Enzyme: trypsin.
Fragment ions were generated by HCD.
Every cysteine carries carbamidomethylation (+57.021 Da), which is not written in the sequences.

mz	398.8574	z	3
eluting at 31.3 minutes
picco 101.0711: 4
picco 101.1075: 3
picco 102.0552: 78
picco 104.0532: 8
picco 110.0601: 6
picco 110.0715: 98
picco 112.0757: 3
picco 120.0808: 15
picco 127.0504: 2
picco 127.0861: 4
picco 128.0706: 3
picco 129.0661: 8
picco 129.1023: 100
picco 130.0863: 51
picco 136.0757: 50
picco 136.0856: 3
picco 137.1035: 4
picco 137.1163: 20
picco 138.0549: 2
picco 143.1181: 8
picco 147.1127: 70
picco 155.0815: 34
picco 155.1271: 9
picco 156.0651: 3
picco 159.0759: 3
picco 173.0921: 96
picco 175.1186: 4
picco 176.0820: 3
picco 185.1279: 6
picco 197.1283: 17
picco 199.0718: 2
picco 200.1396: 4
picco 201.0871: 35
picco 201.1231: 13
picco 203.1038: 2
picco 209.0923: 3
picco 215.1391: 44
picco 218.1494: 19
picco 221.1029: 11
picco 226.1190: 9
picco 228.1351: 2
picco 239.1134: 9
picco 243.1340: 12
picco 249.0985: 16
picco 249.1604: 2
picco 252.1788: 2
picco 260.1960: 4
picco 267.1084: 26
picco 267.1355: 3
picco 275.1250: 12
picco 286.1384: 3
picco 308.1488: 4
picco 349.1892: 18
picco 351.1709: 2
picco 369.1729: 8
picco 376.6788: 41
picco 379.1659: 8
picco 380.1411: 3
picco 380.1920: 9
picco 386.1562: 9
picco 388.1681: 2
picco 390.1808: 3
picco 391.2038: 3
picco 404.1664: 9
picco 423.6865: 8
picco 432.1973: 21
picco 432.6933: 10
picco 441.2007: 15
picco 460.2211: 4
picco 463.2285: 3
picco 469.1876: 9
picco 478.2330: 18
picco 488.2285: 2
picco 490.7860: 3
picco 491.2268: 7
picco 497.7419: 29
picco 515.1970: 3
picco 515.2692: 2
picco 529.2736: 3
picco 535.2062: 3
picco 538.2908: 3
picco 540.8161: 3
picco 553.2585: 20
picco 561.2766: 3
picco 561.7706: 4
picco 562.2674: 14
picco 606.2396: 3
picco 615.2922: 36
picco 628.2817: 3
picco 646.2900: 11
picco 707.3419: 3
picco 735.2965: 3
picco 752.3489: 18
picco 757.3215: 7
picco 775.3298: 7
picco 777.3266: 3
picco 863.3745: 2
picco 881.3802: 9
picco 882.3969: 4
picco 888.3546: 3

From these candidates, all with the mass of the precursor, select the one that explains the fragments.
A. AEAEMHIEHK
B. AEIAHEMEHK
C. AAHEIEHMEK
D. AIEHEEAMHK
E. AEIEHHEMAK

AEIEHHEMAK, choice E.

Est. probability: 0.99
Ions assigned:
Imm-K	101.1075
Imm-E	102.0552
Imm-M	104.0532
Imm-H	110.0715
y1-H2O	129.1023
y1-NH3	130.0863
y1	147.1127
a2	173.0921
y2-H2O	200.1396
b2	201.0871
y2-NH3	201.1231
internal EI-CO	215.1391
y2	218.1494
internal EH-CO	239.1134
internal EI	243.1340
internal EH-H2O	249.0985
internal EH	267.1084
internal HH	275.1250
y5++	308.1488
y3	349.1892
y6++	376.6788
internal IEH	380.1920
internal EHH-H2O	386.1562
internal EHH	404.1664
b7++	423.6865
y7-H2O++	432.1973
y7++	441.2007
y4-H2O	460.2211
internal HEMA	469.1876
y4	478.2330
y8++	497.7419
internal HHEM	535.2062
y9-H2O++	553.2585
y9++	562.2674
y5	615.2922
y6	752.3489
y7-H2O	863.3745